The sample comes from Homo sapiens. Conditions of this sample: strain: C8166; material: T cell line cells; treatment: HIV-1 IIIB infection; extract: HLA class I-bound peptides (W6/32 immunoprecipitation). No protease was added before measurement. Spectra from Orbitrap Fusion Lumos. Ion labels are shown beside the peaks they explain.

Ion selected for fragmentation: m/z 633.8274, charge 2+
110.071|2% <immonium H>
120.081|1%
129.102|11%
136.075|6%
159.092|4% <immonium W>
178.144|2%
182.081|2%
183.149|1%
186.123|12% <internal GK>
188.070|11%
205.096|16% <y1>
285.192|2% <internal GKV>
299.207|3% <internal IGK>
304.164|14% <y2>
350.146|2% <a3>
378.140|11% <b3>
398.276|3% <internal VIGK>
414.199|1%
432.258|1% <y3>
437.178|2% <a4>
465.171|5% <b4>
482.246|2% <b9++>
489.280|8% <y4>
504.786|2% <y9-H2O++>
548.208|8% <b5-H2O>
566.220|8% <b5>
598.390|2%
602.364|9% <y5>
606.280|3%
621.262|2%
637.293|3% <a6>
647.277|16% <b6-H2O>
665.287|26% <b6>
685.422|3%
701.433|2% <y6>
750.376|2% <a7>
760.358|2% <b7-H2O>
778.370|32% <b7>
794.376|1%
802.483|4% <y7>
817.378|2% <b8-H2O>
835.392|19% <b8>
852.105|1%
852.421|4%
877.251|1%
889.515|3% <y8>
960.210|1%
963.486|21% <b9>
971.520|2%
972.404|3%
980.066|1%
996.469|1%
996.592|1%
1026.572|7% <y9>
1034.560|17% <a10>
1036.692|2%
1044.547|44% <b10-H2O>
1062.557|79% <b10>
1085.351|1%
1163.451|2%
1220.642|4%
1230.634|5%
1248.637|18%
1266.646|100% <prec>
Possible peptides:
- [Gln->pyro-Glu]-QEHSTVIGKVW (confident, 99%)
Modified residues: cyclisation to pyroglutamate on the N-terminus | Precursor error: -0.1 ppm | Explained intensity: 84% | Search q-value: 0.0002 | Source protein: Gap junction alpha-3 protein (GJA3, Q9Y6H8) | Protein positions: 15-25 | Taxon: Homo sapiens | Observed mass: 1265.640 Da | Order not fixed by the main ion series: Q1-E2